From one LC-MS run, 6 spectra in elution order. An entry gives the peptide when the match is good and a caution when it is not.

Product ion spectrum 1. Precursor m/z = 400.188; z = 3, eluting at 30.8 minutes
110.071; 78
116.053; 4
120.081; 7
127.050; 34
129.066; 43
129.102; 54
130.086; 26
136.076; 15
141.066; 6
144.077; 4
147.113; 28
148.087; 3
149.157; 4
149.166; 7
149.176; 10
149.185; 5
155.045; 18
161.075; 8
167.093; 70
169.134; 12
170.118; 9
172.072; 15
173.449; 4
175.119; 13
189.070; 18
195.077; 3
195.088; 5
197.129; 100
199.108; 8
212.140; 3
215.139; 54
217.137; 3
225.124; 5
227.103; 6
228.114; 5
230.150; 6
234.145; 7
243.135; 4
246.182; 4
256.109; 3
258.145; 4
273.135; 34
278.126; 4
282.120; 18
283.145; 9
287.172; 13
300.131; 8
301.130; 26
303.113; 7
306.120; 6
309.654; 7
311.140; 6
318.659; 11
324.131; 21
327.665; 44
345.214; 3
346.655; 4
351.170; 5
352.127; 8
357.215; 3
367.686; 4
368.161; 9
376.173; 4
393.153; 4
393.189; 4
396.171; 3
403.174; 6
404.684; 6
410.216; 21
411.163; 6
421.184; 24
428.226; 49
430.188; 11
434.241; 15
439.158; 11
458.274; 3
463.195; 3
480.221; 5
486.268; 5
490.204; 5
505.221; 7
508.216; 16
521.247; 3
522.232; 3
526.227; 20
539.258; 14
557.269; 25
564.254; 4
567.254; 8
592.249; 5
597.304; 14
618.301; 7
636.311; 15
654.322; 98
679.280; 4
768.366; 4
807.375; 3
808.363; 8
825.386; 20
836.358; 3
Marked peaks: 147.113 y1, 234.145 y2, 428.226 y3, 557.269 y4, 654.322 y5, 327.665 y5²⁺, 768.366 y6, 825.386 y7, 243.135 b2, 129.102 y1-H2O, 130.086 y1-NH3, 410.216 y3-H2O, 539.258 y4-H2O, 636.311 y5-H2O, 318.659 y5-H2O²⁺, 376.173 y6-NH3²⁺, 807.375 y7-H2O, 808.363 y7-NH3, 404.684 y7-NH3²⁺, 225.124 b2-H2O, 215.139 a2, 303.113 internal MGN, 393.153 internal EH(cam)S-H2O, 403.174 internal PEH(cam)-H2O, 411.163 internal EH(cam)S, 421.184 internal PEH(cam), 508.216 internal PEH(cam)S, 110.071 imm. H
Candidates:
- EIMGNPEH(cam)SK: 0.75

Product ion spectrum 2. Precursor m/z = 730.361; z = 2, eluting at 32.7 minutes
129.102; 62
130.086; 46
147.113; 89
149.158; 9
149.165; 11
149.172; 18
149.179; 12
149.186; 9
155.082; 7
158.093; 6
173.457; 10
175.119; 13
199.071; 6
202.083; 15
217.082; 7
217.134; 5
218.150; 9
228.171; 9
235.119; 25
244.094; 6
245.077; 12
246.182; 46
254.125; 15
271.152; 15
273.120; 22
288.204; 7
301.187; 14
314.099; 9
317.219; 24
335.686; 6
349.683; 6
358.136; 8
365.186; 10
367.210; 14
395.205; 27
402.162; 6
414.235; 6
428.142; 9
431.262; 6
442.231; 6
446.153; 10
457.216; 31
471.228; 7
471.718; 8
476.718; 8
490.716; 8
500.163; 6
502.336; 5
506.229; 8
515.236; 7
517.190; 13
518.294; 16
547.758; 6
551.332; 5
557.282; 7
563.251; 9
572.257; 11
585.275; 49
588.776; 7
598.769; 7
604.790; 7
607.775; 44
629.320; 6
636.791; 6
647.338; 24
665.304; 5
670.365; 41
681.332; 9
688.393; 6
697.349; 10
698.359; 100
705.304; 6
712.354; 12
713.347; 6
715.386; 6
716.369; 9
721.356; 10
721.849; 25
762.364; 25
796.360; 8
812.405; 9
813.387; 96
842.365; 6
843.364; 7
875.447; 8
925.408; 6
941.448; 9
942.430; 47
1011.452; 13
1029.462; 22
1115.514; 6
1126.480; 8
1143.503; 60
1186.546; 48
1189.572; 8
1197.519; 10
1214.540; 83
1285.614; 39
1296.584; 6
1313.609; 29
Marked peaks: 147.113 y1, 246.182 y2, 317.219 y3, 431.262 y4, 518.294 y5, 647.338 y6, 762.364 y7, 875.447 y8, 1189.572 y11, 271.152 b2, 457.216 b4, 585.275 b5, 698.359 b6, 349.683 b6²⁺, 813.387 b7, 942.430 b8, 471.718 b8²⁺, 1029.462 b9, 515.236 b9²⁺, 1143.503 b10, 572.257 b10²⁺, 1214.540 b11, 607.775 b11²⁺, 1313.609 b12, 129.102 y1-H2O, 130.086 y1-NH3, 228.171 y2-H2O, 414.235 y4-NH3, 1115.514 y10-NH3, 254.125 b2-NH3, 681.332 b6-NH3, 796.360 b7-NH3, 925.408 b8-NH3, 1011.452 b9-H2O, 506.229 b9-H2O²⁺, 1126.480 b10-NH3, 563.251 b10-H2O²⁺, 1197.519 b11-NH3, 598.769 b11-H2O²⁺, 1296.584 b12-NH3, 557.282 a5, 670.365 a6, 1186.546 a11, 1285.614 a12, 721.356 parent-H2O²⁺, 721.849 parent-NH3²⁺, 199.071 internal ES-H2O, 202.083 internal SN, 217.082 internal ES, 245.077 internal N(deam)E, 273.120 internal SNA, 402.162 internal ESNA, 446.153 internal N(deam)ESN
Candidates:
- NRGEQIN(deam)ESNAVK: 0.99
Modifications: deamidation on N7
Theoretical neutral mass: 1458.7063 Da
Bonds covered: 10 of 12

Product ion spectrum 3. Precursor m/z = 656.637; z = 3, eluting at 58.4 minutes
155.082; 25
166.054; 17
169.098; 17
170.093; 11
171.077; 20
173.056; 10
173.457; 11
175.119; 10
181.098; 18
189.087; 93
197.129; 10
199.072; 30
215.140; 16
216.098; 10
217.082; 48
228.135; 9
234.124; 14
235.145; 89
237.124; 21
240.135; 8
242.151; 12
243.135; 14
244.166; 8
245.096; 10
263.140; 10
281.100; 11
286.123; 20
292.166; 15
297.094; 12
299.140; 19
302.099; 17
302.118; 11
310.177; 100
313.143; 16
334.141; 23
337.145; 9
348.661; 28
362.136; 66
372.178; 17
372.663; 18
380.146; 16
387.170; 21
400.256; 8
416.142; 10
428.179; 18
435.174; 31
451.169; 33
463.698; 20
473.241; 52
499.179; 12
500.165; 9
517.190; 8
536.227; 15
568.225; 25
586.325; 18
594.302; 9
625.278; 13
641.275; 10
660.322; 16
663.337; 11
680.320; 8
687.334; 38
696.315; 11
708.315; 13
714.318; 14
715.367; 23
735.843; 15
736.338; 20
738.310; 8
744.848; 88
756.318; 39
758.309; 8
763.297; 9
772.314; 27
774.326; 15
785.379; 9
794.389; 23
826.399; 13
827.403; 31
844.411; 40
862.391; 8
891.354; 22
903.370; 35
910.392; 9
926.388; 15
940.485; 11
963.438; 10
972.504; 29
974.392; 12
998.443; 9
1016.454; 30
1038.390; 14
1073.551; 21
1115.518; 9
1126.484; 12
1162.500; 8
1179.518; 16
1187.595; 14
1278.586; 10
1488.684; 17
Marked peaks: 310.177 y2, 473.241 y3, 237.124 y3²⁺, 586.325 y4, 715.367 y5, 844.411 y6, 972.504 y7, 1073.551 y8, 1187.595 y9, 594.302 y9²⁺, 687.334 y11²⁺, 1488.684 y12, 744.848 y12²⁺, 794.389 y13²⁺, 217.082 b2, 380.146 b3, 292.166 y2-H2O, 826.399 y6-H2O, 735.843 y12-H2O²⁺, 736.338 y12-NH3²⁺, 785.379 y13-H2O²⁺, 199.072 b2-H2O, 362.136 b3-H2O, 189.087 a2, 302.099 internal N(deam)GE, 372.178 internal EEI, 416.142 internal N(deam)GEN, 827.403 y6-H2O 13C
Candidates:
- DTYVN(deam)GENTKEEIYYK picked at isotope +1: 0.90
Modifications: deamidation on N5
Theoretical neutral mass: 1965.8844 Da
Bonds covered: 12 of 15

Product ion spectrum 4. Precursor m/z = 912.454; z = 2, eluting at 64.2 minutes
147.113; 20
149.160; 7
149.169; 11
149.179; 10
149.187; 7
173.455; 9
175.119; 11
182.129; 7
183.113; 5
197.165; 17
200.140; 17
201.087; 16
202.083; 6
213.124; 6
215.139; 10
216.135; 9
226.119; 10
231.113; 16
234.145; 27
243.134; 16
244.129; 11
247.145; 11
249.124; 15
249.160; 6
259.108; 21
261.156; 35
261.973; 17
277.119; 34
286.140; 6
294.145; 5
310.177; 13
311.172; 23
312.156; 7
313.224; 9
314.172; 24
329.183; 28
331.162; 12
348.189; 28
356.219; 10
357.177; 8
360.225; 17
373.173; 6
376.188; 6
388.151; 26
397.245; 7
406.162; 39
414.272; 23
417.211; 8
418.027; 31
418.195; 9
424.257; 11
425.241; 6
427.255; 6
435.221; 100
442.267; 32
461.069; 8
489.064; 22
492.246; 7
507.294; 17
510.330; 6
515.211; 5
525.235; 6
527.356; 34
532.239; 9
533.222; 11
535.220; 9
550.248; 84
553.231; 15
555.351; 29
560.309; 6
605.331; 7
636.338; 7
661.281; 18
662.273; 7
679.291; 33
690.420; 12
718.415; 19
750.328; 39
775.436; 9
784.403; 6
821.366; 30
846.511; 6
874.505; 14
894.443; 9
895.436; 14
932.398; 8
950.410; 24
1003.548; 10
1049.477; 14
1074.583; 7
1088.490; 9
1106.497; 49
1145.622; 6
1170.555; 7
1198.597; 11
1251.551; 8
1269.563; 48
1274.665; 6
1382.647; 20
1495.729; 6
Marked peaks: 147.113 y1, 234.145 y2, 348.189 y3, 435.221 y4, 550.248 y5, 679.291 y6, 750.328 y7, 821.366 y8, 950.410 y9, 1049.477 y10, 1106.497 y11, 1269.563 y12, 1382.647 y13, 1495.729 y14, 200.140 b2, 329.183 b3, 442.267 b4, 555.351 b5, 718.415 b6, 775.436 b7, 874.505 b8, 1003.548 b9, 1074.583 b10, 1145.622 b11, 1274.665 b12, 216.135 y2-H2O, 331.162 y3-NH3, 417.211 y4-H2O, 418.195 y4-NH3, 532.239 y5-H2O, 533.222 y5-NH3, 661.281 y6-H2O, 932.398 y9-H2O, 1088.490 y11-H2O, 1251.551 y12-H2O, 182.129 b2-H2O, 183.113 b2-NH3, 311.172 b3-H2O, 312.156 b3-NH3, 424.257 b4-H2O, 425.241 b4-NH3, 414.272 a4, 527.356 a5, 690.420 a6, 846.511 a8, 201.087 internal AE, 202.083 internal SN, 215.139 internal EL-CO, 243.134 internal EL, 286.140 internal GVE, 314.172 internal AEL, 356.219 internal ELL, 357.177 internal GVEA, 427.255 internal AELL
Candidates:
- KAELLYGVEAAEN(deam)SNSK: 0.99
Modifications: deamidation on N13
Theoretical neutral mass: 1822.8949 Da
Bonds covered: 15 of 16

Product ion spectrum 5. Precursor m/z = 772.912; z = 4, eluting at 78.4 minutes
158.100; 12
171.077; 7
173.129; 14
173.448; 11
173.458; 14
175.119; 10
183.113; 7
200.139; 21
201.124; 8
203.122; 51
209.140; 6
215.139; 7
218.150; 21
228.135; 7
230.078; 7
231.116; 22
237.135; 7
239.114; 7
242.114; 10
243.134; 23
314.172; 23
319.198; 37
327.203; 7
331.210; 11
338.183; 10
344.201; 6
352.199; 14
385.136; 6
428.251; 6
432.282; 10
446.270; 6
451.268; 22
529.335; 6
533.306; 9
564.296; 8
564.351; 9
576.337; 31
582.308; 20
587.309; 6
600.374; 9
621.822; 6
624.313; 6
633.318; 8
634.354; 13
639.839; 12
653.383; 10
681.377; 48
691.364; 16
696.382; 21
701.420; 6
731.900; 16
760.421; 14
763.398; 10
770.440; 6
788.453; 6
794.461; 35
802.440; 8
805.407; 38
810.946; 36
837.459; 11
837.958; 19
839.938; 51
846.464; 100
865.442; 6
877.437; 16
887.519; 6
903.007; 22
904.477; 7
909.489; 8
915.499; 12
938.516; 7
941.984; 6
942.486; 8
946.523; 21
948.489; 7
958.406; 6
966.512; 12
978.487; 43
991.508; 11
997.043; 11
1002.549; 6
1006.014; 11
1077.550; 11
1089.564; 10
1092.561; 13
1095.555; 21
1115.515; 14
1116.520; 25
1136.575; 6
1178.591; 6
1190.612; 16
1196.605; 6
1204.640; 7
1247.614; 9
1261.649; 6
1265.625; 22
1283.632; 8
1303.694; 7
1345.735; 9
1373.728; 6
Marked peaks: 218.150 y2, 319.198 y3, 432.282 y4, 576.337 y6, 691.364 y7, 805.407 y8, 846.464 y17²⁺, 903.007 y18²⁺, 946.523 y19²⁺, 997.043 y20²⁺, 231.116 b2, 344.201 b3, 582.308 b5, 681.377 b6, 794.461 b7, 909.489 b8, 966.512 b9, 1095.555 b10, 1196.605 b11, 1283.632 b12, 200.139 y2-H2O, 201.124 y2-NH3, 837.459 y17-H2O²⁺, 837.958 y17-NH3²⁺, 564.296 b5-H2O, 1077.550 b10-H2O, 1178.591 b11-H2O, 1265.625 b12-H2O, 633.318 b12-H2O²⁺, 203.122 a2, 653.383 a6, 938.516 a9, 209.140 internal HV-CO, 215.139 internal LT, 228.135 internal IN, 230.078 internal ND, 237.135 internal HV, 239.114 internal TH, 338.183 internal THV, 352.199 internal LTH, 451.268 internal VLTH
Candidates:
- MVLTHVIN(deam)GETSIVTGKTVTSINDGSITAK picked at isotope +1: 0.90
Modifications: deamidation on N8
Theoretical neutral mass: 3086.6169 Da
Bonds covered: 17 of 29

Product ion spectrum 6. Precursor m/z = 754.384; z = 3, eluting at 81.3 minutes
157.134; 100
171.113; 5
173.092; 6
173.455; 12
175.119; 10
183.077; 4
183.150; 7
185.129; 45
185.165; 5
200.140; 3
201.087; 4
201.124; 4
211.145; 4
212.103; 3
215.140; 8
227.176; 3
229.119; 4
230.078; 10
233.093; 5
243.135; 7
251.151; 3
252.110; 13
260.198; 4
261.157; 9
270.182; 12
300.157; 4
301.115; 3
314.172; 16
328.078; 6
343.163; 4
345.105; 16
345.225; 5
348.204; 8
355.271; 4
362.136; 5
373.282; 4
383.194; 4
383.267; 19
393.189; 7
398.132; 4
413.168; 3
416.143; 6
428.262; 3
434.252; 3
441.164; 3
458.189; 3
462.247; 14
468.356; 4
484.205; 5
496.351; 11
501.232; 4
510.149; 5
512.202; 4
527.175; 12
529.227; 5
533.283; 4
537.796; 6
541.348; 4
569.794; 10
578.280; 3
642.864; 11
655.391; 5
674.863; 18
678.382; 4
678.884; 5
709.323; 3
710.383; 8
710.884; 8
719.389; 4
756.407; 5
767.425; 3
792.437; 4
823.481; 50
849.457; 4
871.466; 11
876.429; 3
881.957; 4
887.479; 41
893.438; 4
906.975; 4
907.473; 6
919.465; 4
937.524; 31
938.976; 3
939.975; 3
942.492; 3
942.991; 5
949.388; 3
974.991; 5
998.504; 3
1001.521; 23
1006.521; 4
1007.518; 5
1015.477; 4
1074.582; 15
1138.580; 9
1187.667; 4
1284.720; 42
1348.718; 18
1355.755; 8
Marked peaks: 175.119 y1, 345.225 y3, 719.389 y6, 887.479 y8, 1001.521 y9, 1138.580 y10, 569.794 y10²⁺, 1348.718 y12, 674.863 y12²⁺, 710.383 y13²⁺, 881.957 y16²⁺, 938.976 y17²⁺, 185.129 b2, 314.172 b3, 428.262 y4-CH4SO, 541.348 y5-CH4SO, 655.391 y6-CH4SO, 823.481 y8-CH4SO, 937.524 y9-CH4SO, 1074.582 y10-CH4SO, 537.796 y10-CH4SO²⁺, 1187.667 y11-CH4SO, 1284.720 y12-CH4SO, 642.864 y12-CH4SO²⁺, 1355.755 y13-CH4SO, 678.382 y13-CH4SO²⁺, 906.975 y17-CH4SO²⁺, 157.134 a2, 300.157 internal DLA, 301.115 internal ANN(deam), 345.105 internal NN(deam)D, 348.204 internal PLH, 416.143 internal ANN(deam)D, 458.189 internal NN(deam)DL, 462.247 internal PLHN, 678.884 y13-CH4SO²⁺ 13C, 710.884 y13²⁺ 13C, 907.473 y17-CH4SO²⁺ 13C
Candidates:
- AIEANN(deam)DLAPLHNPANLM(ox)GIR: 0.75
- AIEAN(deam)NDLAPLHNPANLM(ox)GIR: 0.15

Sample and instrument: Organism of origin: Fusobacterium nucleatum subsp. nucleatum ATCC 23726. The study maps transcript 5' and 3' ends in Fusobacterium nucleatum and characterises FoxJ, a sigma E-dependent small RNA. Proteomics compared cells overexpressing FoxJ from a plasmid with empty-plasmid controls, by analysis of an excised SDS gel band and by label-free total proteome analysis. Sample conditions: strain: ATCC 23726; material: cells; genome: NZ_CP028109.1. For digestion, trypsin was used. Spectra were acquired by HCD fragmentation; the instrument was Orbitrap Fusion.